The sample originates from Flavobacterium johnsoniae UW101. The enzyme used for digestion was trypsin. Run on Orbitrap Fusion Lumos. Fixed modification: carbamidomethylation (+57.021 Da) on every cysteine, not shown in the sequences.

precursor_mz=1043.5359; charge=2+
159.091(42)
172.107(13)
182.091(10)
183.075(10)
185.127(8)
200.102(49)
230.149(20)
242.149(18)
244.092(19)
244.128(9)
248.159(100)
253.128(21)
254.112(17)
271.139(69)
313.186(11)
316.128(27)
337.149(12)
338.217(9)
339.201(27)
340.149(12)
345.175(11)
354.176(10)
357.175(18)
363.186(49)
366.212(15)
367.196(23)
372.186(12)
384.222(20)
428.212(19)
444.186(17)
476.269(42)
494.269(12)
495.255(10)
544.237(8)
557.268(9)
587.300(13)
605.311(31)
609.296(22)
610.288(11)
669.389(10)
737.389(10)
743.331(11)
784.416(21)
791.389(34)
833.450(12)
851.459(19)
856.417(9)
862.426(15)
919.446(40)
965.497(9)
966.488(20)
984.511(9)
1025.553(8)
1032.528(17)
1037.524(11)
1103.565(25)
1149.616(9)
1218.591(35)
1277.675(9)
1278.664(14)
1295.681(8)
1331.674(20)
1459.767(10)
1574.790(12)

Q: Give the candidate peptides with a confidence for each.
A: {"QAALQDKIDALGAWEIDTK": "secure, 99%"}

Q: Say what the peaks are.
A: 248.16 (y2), 363.19 (y3), 476.27 (y4), 605.31 (y5), 791.39 (y6), 862.43 (y7), 919.45 (y8), 1032.53 (y9), 1103.57 (y10), 1218.59 (y11), 1331.67 (y12), 1459.77 (y13), 1574.79 (y14), 200.10 (b2), 271.14 (b3), 384.22 (b4), 1295.68 (b13), 230.15 (y2-H2O), 345.18 (y3-H2O), 587.30 (y5-H2O), 182.09 (b2-H2O), 183.08 (b2-NH3), 253.13 (b3-H2O), 254.11 (b3-NH3), 366.21 (b4-H2O), 367.20 (b4-NH3), 494.27 (b5-H2O), 495.26 (b5-NH3), 609.30 (b6-H2O), 737.39 (b7-H2O), 851.46 (b8-NH3), 965.50 (b9-H2O), 966.49 (b9-NH3), 1037.52 (b10-NH3), 1149.62 (b11-H2O), 1277.68 (b13-H2O), 1278.66 (b13-NH3), 172.11 (a2), 185.13 (int(AL)), 242.15 (int(LQ)), 244.09 (int(QD)), 244.13 (int(DK)), 313.19 (int(ALQ)), 316.13 (int(WE)), 357.18 (int(LQD)), 372.19 (int(QDK)), 428.21 (int(ALQD)), 444.19 (int(GAWE)), 544.24 (int(WEID)), 159.09 (imm W)

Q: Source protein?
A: Energy-dependent translational throttle protein EttA (ettA, A5FFT5), residues 134 to 152.